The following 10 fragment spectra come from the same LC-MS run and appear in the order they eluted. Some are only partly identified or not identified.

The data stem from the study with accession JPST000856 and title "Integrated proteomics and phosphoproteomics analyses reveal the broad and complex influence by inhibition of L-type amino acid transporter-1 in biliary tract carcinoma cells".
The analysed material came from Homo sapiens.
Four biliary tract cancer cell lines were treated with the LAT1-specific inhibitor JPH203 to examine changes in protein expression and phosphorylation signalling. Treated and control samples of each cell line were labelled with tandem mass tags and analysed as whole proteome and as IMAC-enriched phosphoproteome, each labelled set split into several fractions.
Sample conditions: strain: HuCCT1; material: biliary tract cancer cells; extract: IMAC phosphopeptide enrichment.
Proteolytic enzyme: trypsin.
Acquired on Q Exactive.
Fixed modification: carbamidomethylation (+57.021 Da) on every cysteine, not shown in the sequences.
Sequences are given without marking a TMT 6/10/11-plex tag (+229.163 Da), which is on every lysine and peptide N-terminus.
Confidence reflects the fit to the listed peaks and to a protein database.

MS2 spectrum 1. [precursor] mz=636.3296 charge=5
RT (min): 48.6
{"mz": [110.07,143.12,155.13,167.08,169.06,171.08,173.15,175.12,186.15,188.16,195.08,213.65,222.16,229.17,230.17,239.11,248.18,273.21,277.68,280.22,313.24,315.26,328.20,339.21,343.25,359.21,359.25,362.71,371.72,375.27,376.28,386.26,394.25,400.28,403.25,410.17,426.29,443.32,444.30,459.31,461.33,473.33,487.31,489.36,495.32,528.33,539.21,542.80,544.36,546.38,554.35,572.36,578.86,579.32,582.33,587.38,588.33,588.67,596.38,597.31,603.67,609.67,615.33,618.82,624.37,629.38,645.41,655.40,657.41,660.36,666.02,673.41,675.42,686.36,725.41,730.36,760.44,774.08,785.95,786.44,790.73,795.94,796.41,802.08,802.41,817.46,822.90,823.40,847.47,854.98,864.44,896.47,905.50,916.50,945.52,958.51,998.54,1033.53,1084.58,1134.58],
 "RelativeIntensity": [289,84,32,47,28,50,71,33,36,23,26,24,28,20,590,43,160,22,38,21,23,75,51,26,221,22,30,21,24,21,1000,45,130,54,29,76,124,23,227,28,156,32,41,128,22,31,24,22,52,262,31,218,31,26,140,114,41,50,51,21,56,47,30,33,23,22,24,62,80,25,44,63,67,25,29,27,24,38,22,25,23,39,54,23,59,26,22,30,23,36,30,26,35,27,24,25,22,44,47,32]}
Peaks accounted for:
- 376.28: y1 +K
- 489.36: y2 +I
- 546.38: y3 +G
- 675.42: y4 +E
- 847.47: y6 +GD
- 343.25: b1 +L
- 444.30: b2 +T
- 572.36: b3 +Q
- 673.41: b4 +T
- 760.44: b5 +S
- 817.46: b6 +G
- 945.52: b7 +Q
- 686.36: b11++
- 359.25: y1-NH3
- 657.41: y4-H2O
- 916.50: y7-H3PO4
- 1084.58: y9-H3PO4
- 542.80: y9-H3PO4++
- 785.95: y11-H3PO4++
- 426.29: b2-H2O
- 554.35: b3-H2O
- 655.40: b4-H2O
- 315.26: a1
- 544.36: a3
- 645.41: a4
- 239.11: internal-TH
- 459.31: internal-KE-CO
- 487.31: internal-KE
- 495.32: internal-HK
- 624.37: internal-HKE
- 725.41: internal-THKE
- 110.07: imm. H
- 230.17: whole tag
- 786.44: y11-H3PO4++ isotope
Match: LTQTSGQSTHTHKEPAS[+79.9663]GDEGIK selected as M+1
Confidence in the match: 0.90
Next best: LTQTSGQ[+0.9840]STHTHKEPAS[+79.9663]GDEGIK - 0.10
A deamidated peptide is hard to tell from a heavier isotope of the unmodified one.
Mods: phosphorylation on S17 | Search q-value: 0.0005 | Organism: Homo sapiens | Residues the ladder does not order: S8-T11, H12-S17, G18-D19

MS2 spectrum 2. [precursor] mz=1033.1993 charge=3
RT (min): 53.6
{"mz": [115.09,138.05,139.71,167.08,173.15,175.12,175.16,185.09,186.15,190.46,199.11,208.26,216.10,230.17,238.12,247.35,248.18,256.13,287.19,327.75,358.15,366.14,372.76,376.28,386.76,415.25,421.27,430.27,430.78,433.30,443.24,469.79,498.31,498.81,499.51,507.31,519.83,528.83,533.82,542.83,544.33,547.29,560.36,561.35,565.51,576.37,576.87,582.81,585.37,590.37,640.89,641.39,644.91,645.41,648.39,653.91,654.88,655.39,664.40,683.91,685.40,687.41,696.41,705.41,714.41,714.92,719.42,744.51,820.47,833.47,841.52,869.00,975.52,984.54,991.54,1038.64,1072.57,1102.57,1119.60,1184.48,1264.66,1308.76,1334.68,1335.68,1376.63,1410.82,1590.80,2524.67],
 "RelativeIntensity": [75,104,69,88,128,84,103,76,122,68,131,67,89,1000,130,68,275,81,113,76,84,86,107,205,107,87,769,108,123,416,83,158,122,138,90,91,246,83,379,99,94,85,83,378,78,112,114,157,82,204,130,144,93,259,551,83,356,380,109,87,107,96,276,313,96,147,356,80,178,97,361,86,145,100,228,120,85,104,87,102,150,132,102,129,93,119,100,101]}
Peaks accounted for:
- 376.28: y1 +K
- 433.30: y2 +G
- 561.35: y3 +Q
- 648.39: y4 +S
- 719.42: y5 +A
- 820.47: y6 +T
- 991.54: y8 +GN
- 1119.60: y9 +Q
- 1334.68: y12 +AGS
- 287.19: b1 +G
- 415.25: b2 +Q
- 386.76: b3++ +K
- 547.29: b6++ +S[+79.9663]PG
- 582.81: b7++ +A
- 544.33: y3-NH3
- 1102.57: y9-NH3
- 841.52: b4-H3PO4
- 421.27: b4-H3PO4++
- 469.79: b5-H3PO4++
- 498.31: b6-H3PO4++
- 533.82: b7-H3PO4++
- 590.37: b8-H3PO4++
- 1308.76: b9-H3PO4
- 654.88: b9-H3PO4++
- 705.41: b10-H3PO4++
- 744.51: a3
- 167.08: internal-PS-H2O
- 185.09: internal-PS
- 199.11: internal-TP
- 216.10: internal-SQ
- 238.12: internal-PSA-H2O
- 256.13: internal-PSA
- 230.17: whole tag
- 498.81: b6-H3PO4++ isotope
- 655.39: b9-H3PO4++ isotope
- 1335.68: y12 isotope
Match: GQKS[+79.9663]PGALETPSAAGSQGNTASQGK selected as M+1
Confidence in the match: 0.99
Next best: none found
Mods: phosphorylation on S4 | Organism: Homo sapiens | Residues the ladder does not order: S4-G6, L8-A13, A14-S16, G18-N19

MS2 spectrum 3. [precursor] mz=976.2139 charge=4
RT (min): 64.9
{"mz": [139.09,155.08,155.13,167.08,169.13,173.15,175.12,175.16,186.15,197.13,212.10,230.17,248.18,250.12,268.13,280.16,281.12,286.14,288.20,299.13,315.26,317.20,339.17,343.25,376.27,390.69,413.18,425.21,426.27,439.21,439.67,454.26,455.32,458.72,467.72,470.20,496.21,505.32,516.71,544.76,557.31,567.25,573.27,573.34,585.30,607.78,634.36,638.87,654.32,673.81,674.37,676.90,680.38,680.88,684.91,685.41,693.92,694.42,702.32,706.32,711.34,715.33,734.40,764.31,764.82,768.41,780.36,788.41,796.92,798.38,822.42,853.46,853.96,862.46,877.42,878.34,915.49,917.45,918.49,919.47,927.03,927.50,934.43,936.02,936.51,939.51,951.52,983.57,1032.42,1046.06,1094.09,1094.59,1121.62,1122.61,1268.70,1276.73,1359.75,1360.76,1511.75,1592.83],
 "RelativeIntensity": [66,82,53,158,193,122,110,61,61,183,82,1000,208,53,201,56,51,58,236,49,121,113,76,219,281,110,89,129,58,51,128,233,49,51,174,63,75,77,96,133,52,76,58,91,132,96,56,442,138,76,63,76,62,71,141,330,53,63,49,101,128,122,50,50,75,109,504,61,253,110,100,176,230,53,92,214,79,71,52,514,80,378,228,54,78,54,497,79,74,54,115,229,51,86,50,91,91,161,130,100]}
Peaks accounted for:
- 376.27: y1 +K
- 505.32: y2 +E
- 634.36: y3 +E
- 822.42: y5 +GM
- 919.47: y6 +P
- 1276.73: y7 +K
- 638.87: y7++
- 768.41: y10++ +GSD
- 1592.83: y11 +G
- 796.92: y11++
- 853.46: y12++ +I
- 951.52: y14++ +PV
- 1094.09: y17++ +PST
- 317.20: b1 +S
- 454.26: b2 +H
- 585.30: b3 +M
- 788.41: y11-NH3++
- 654.32: b4-H3PO4
- 711.34: b5-H3PO4
- 878.34: b6-H3PO4
- 439.67: b6-H3PO4++
- 1032.42: b8-H3PO4
- 516.71: b8-H3PO4++
- 426.27: a2
- 557.31: a3
- 212.10: internal-GPG
- 268.13: internal-PST-H2O
- 286.14: internal-PST
- 299.13: internal-PGGS
- 413.18: internal-PGGSN
- 230.17: whole tag
- 853.96: y12++ isotope
- 1094.59: y17++ isotope
Match: SHMS[+79.9663]GS[+79.9663]PGPGGSNTAPSTPVIGGSDKPGMEEK selected as M+1
Confidence in the match: 0.85
Next best: SHMS[+79.9663]GS[+79.9663]PGPGGSN[+0.9840]TAPSTPVIGGSDKPGMEEK - 0.10
A deamidated peptide is hard to tell from a heavier isotope of the unmodified one.
Mods: phosphorylation on S4 and phosphorylation on S6 | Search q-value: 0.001 | Organism: Homo sapiens | Residues the ladder does not order: S4-A15, P16-T18, P19-V20, G23-D25, G28-M29

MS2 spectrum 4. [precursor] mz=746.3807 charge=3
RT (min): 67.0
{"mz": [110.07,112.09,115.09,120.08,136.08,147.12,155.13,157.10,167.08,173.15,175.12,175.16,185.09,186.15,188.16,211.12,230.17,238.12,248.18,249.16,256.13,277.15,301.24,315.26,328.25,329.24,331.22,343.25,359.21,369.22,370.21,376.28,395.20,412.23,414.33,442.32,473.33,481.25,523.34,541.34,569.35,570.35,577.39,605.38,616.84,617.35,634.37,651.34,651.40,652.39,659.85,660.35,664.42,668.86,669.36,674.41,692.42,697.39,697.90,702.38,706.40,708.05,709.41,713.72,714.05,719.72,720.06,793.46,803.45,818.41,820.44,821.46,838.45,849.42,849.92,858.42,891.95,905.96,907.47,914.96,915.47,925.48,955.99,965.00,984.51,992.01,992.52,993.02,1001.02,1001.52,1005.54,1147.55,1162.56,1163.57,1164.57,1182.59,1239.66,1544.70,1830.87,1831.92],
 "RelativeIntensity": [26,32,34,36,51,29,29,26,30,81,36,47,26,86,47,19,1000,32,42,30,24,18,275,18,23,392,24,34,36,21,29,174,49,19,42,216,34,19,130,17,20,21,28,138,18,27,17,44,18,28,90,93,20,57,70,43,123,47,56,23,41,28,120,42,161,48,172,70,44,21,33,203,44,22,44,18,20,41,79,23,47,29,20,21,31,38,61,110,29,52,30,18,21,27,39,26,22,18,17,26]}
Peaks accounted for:
- 376.28: y1 +K
- 523.34: y2 +F
- 652.39: y3 +E
- 709.41: y4 +G
- 838.45: y5 +E
- 925.48: y6 +S
- 1239.66: y9 +SAR
- 668.86: y10++ +P
- 329.24: b1 +V
- 442.32: b2 +I
- 605.38: b3 +Y
- 634.37: y3-H2O
- 820.44: y5-H2O
- 907.47: y6-H2O
- 659.85: y10-H2O++
- 849.42: y13-H3PO4++
- 905.96: y14-H3PO4++
- 674.41: b4-H3PO4
- 803.45: b5-H3PO4
- 301.24: a1
- 414.33: a2
- 577.39: a3
- 713.72: precursor-H3PO4+++
- 238.12: internal-PSA-H2O
- 256.13: internal-PSA
- 412.23: internal-PSAR
- 112.09: imm. R-NH3
- 120.08: imm. F
- 136.08: imm. Y
- 230.17: whole tag
- 660.35: y10-H2O++ isotope
- 669.36: y10++ isotope
Match: VIYS[+79.9663]Q[+0.9840]PSARSEGEFK
Confidence in the match: 0.80
Next best: VIYSQPS[+79.9663]ARSEGEFK selected as M+1 - 0.10
Organism: Homo sapiens

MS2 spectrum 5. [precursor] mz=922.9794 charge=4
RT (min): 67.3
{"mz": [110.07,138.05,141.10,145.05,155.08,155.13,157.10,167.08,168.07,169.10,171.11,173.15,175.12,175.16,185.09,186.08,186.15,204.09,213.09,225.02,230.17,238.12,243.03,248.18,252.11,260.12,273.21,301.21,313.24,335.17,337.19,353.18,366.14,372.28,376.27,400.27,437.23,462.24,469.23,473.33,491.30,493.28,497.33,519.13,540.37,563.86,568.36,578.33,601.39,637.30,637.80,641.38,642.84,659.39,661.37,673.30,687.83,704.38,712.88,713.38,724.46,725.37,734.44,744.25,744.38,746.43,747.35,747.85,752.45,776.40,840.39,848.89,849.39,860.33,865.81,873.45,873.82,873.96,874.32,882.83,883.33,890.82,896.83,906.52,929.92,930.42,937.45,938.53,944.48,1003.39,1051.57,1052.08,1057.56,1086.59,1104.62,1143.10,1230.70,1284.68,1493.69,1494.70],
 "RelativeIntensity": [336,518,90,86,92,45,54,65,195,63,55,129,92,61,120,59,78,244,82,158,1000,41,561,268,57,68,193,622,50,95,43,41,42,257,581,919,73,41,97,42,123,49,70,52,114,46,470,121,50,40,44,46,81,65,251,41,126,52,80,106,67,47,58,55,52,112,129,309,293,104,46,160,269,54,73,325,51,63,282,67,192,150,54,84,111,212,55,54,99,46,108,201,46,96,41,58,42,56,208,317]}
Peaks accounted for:
- 376.27: y1 +K
- 491.30: y2 +D
- 578.33: y3 +S
- 725.37: y4 +M[+15.9949]
- 840.39: y5 +D
- 937.45: y6 +P
- 469.23: y6++
- 301.21: b1 +A
- 400.27: b2 +V
- 497.33: b3 +P
- 568.36: b4 +A
- 752.45: b6 +PS
- 906.52: b8 +PG
- 1104.62: b10 +PT
- 661.37: y4-CH4SO
- 776.40: y5-CH4SO
- 873.45: y6-CH4SO
- 437.23: y6-CH4SO++
- 944.48: y7-CH4SO
- 734.44: b6-H2O
- 712.88: b13-H3PO4++
- 273.21: a1
- 372.28: a2
- 540.37: a4
- 724.46: a6
- 337.19: internal-PPAA
- 353.18: internal-PAPS
- 493.28: internal-PPAAGV
- 110.07: imm. H
- 230.17: whole tag
- 713.38: b13-H3PO4++ isotope
Match: AVPAPSPGPTHNS[+79.9663]PELGRPPAAGVLAPDM[+15.9949]SDK selected as M+1
Confidence in the match: 0.85
Next best: none found
Mods: phosphorylation on S13 and oxidation on M29 | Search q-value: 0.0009 | Organism: Homo sapiens | Residues the ladder does not order: P5-S6, P7-G8, P9-T10, H11-A26

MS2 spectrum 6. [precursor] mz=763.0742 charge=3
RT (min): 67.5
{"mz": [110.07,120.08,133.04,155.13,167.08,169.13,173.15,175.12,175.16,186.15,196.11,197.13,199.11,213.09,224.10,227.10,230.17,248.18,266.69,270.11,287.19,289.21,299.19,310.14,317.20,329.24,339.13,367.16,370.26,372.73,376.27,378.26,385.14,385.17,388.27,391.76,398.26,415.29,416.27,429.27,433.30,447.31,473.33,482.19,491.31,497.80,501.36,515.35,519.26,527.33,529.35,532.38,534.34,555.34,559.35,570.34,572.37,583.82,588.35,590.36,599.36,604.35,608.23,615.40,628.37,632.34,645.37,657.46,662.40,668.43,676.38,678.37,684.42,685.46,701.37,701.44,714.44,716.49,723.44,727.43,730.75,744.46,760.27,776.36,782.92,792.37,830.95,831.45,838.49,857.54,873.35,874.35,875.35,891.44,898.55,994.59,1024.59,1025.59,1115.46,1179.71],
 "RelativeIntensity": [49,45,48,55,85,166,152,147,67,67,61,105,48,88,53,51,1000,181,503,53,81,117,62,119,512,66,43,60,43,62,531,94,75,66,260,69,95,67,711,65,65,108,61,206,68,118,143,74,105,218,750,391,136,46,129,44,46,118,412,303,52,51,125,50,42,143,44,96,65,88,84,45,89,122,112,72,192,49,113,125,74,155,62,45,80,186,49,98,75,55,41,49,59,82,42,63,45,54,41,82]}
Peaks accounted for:
- 175.12: y1 +R
- 532.38: y2 +K
- 266.69: y2++
- 744.46: y4 +PD
- 372.73: y4++
- 857.54: y5 +L
- 429.27: y5++
- 527.33: y7++ +PV
- 317.20: b1 +S
- 416.27: b2 +V
- 529.35: b3 +L
- 838.49: b6 +PPD
- 515.35: y2-NH3
- 727.43: y4-NH3
- 1179.71: y9-H3PO4
- 590.36: y9-H3PO4++
- 676.38: y11-H3PO4++
- 830.95: y14-H3PO4++
- 398.26: b2-H2O
- 289.21: a1
- 388.27: a2
- 501.36: a3
- 270.11: internal-PDG
- 310.14: internal-PPD
- 367.16: internal-PPDG
- 385.14: internal-PDGN[+0.9840]
- 482.19: internal-PPDGN[+0.9840]
- 570.34: internal-PDK
- 230.17: whole tag
Match: SVLPPDGN[+0.9840]GS[+79.9663]PVLPDKR
Confidence in the match: 0.90
Next best: none found
Mods: deamidation on N8 and phosphorylation on S10 | Organism: Homo sapiens | Residues the ladder does not order: P4-D6, G7-S10, P11-V12, P14-D15

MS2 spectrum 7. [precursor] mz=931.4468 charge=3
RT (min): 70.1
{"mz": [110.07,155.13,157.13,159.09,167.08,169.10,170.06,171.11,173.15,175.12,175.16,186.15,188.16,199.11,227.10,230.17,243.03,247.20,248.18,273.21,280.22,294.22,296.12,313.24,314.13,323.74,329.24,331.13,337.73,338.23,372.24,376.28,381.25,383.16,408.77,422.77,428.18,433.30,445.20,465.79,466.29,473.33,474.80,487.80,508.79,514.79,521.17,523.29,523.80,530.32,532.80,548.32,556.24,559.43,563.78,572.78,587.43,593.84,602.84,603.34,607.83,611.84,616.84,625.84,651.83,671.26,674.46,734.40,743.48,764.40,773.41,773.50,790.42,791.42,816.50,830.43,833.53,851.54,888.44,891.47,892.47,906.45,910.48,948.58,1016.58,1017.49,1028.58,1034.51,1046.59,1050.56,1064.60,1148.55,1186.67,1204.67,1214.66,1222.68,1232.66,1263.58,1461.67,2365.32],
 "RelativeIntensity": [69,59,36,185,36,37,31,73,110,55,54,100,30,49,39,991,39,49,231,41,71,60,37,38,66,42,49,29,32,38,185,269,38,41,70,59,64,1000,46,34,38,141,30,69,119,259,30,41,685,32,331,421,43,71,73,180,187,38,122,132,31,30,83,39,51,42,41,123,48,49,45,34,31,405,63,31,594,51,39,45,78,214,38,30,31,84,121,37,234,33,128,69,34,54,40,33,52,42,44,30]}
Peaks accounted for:
- 376.28: y1 +K
- 433.30: y2 +G
- 548.32: y3 +D
- 734.40: y4 +W
- 791.42: y5 +G
- 906.45: y6 +D
- 1034.51: y7 +Q
- 1148.55: y8 +N
- 1263.58: y9 +D
- 1461.67: y11 +PT
- 587.43: b1 +K
- 294.22: b1++
- 674.46: b2 +S
- 337.73: b2++
- 572.78: b6++
- 530.32: y3-H2O
- 773.41: y5-H2O
- 888.44: y6-H2O
- 1017.49: y7-NH3
- 743.48: b3-H3PO4
- 372.24: b3-H3PO4++
- 422.77: b4-H3PO4++
- 466.29: b5-H3PO4++
- 1046.59: b6-H3PO4
- 523.80: b6-H3PO4++
- 563.78: b6-H2O++
- 1232.66: b7-H3PO4
- 616.84: b7-H3PO4++
- 830.43: b11-H3PO4++
- 559.43: a1
- 171.11: internal-PT-CO
- 199.11: internal-PT
- 296.12: internal-PTD-H2O
- 314.13: internal-PTD
- 331.13: internal-TDN
- 428.18: internal-PTDN
- 556.24: internal-PTDNQ
- 671.26: internal-PTDNQD
- 159.09: imm. W
- 230.17: whole tag
- 338.23: b2++ isotope
Match: KSS[+79.9663]TSDWPTDNQDGWDGK selected as M+1
Confidence in the match: 0.90
Next best: KSST[+79.9663]SDWPTDNQDGWDGK selected as M+1 - 0.10
Too few site-determining ions to place the modification firmly.
Mods: phosphorylation on S3 | Organism: Homo sapiens | Residues the ladder does not order: S3-D6, P8-T9

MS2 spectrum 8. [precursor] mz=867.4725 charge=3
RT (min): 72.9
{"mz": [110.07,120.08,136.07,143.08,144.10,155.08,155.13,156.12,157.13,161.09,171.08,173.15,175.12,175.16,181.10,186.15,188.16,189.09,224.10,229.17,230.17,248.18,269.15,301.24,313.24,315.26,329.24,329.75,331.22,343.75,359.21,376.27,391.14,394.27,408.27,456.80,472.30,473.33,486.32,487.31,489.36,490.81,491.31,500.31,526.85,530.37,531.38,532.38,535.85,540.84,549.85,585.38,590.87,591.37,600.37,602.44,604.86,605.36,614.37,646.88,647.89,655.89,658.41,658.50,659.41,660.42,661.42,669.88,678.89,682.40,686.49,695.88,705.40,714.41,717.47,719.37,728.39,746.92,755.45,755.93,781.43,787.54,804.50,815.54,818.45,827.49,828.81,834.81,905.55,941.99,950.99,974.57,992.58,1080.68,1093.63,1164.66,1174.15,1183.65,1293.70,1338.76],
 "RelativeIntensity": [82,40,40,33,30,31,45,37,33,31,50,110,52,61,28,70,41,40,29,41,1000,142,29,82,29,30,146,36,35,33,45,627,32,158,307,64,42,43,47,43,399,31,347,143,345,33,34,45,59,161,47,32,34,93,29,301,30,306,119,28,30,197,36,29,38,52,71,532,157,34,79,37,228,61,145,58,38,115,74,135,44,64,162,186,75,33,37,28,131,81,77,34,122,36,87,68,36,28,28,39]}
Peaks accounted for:
- 376.27: y1 +K
- 489.36: y2 +L
- 602.44: y3 +I
- 717.47: y4 +D
- 804.50: y5 +S
- 905.55: y6 +T
- 992.58: y7 +S
- 1093.63: y8 +T
- 1164.66: y9 +A
- 1293.70: y10 +E
- 329.24: b1 +V
- 686.49: b2 +K
- 343.75: b2++
- 815.54: b3 +E
- 408.27: b3++
- 456.80: b4++ +P
- 974.57: y7-H2O
- 491.31: b5-H3PO4++
- 1080.68: b6-H3PO4
- 540.84: b6-H3PO4++
- 605.36: b7-H3PO4++
- 1338.76: b8-H3PO4
- 669.88: b8-H3PO4++
- 705.40: b9-H3PO4++
- 755.93: b10-H3PO4++
- 950.99: b14-H3PO4++
- 301.24: a1
- 658.50: a2
- 787.54: a3
- 834.81: precursor-H3PO4+++
- 161.09: internal-TS-CO
- 171.08: internal-TS-H2O
- 189.09: internal-TS
- 391.14: internal-STSD
- 487.31: internal-KE
- 230.17: whole tag
Match: VKEPS[+79.9663]VQ[+0.9840]EATSTSDILK
Confidence in the match: 0.90
Next best: none found
Mods: phosphorylation on S5 and deamidation on Q7 | Organism: Homo sapiens | Residues the ladder does not order: S5-Q7

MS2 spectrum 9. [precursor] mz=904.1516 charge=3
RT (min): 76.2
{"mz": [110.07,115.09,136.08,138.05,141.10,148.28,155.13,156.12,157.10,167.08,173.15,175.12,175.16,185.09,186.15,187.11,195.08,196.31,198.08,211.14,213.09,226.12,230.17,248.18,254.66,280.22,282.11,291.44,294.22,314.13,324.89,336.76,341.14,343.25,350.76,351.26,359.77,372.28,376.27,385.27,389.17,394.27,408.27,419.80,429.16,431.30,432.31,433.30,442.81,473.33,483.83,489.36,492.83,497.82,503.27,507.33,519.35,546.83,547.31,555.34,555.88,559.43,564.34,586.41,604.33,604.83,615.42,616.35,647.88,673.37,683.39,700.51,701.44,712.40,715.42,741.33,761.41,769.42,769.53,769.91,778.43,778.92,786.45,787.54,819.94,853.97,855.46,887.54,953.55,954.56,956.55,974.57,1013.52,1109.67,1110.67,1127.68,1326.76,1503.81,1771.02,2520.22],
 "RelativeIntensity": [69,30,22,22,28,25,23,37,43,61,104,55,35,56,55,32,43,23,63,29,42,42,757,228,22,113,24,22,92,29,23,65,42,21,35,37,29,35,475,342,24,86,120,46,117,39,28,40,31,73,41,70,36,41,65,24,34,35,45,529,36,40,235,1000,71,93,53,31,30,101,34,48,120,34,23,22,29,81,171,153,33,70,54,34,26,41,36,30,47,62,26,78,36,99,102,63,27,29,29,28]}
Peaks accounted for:
- 376.27: y1 +K
- 489.36: y2 +L
- 586.41: y3 +P
- 701.44: y4 +D
- 887.54: y6 +SV
- 974.57: y7 +S
- 294.22: b1++ +K
- 700.51: b2 +L
- 350.76: b2++
- 604.33: b6++
- 769.53: b3-H3PO4
- 385.27: b3-H3PO4++
- 497.82: b5-H3PO4++
- 1109.67: b6-H3PO4
- 555.34: b6-H3PO4++
- 769.42: b10-H3PO4++
- 559.43: a1
- 157.10: internal-PS-CO
- 167.08: internal-PS-H2O
- 185.09: internal-PS
- 187.11: internal-VS
- 211.14: internal-PL
- 213.09: internal-DP
- 226.12: internal-PQ
- 314.13: internal-PSE
- 341.14: internal-PQD
- 389.17: internal-DVSS
- 429.16: internal-DPSE
- 230.17: whole tag
- 351.26: b2++ isotope
- 604.83: b6++ isotope
- 769.91: b10-H3PO4++ isotope
- 1110.67: b6-H3PO4 isotope
Match: KLS[+79.9663]PQDPSEDVSSVDPLK selected as M+2
Confidence in the match: 0.95
Next best: none found
Mods: phosphorylation on S3 | Organism: Homo sapiens | Residues the ladder does not order: S3-D6, P7-V11, S13-V14

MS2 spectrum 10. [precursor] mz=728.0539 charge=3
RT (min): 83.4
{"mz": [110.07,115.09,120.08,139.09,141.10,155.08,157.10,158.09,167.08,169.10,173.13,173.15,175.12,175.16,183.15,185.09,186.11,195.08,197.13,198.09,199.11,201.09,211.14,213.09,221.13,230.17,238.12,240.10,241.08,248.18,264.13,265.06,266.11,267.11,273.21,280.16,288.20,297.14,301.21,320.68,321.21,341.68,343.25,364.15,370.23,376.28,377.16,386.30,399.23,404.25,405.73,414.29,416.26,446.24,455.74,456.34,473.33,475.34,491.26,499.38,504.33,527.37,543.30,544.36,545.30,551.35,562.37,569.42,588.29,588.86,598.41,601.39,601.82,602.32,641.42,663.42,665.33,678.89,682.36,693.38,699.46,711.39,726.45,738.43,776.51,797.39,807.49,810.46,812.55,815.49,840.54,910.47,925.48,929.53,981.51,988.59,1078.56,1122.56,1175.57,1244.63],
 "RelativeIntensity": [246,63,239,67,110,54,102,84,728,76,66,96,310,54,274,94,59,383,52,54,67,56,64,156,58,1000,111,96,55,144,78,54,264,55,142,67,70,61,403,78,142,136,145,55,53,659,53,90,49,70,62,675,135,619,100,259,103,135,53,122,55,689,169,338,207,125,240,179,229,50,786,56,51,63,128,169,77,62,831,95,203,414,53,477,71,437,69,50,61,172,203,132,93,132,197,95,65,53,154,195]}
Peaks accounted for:
- 175.12: y1 +R
- 288.20: y2 +L
- 416.26: y3 +Q
- 545.30: y4 +E
- 682.36: y5 +H
- 341.68: y5++
- 797.39: y6 +D
- 910.47: y7 +I
- 455.74: y7++
- 981.51: y8 +A
- 491.26: y8++
- 1078.56: y9 +P
- 301.21: b1 +A
- 414.29: b2 +L
- 527.37: b3 +I
- 598.41: b4 +A
- 840.54: b6 +Q[+0.9840]L
- 158.09: y1-NH3
- 399.23: y3-NH3
- 665.33: y5-NH3
- 1244.63: y11-H3PO4
- 273.21: a1
- 386.30: a2
- 499.38: a3
- 812.55: a6
- 110.07: imm. H
- 230.17: whole tag
Match: ALIAQ[+0.9840]LPS[+79.9663]PAIDHEQLR
Confidence in the match: 0.85
Next best: ALIAQLPS[+79.9663]PAIDHEQLR selected as M+1 - 0.05
A deamidated peptide is hard to tell from a heavier isotope of the unmodified one.
Mods: deamidation on Q5 and phosphorylation on S8 | Organism: Homo sapiens | Residues the ladder does not order: Q5-L6, P7-S8